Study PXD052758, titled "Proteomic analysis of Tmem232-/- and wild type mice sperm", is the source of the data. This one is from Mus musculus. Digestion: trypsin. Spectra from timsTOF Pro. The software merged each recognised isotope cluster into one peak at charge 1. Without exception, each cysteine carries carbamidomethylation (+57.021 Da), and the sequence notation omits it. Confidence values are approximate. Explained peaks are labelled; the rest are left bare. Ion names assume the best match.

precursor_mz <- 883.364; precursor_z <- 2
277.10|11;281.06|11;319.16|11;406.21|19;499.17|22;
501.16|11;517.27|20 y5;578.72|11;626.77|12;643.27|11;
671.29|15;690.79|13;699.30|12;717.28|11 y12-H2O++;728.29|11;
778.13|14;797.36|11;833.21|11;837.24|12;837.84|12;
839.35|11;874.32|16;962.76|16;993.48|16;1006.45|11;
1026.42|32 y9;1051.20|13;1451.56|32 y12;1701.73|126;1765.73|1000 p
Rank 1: GGTVQCHDFSCPTGSR
Match confidence: 60%
Alternatives: something unlisted (40%)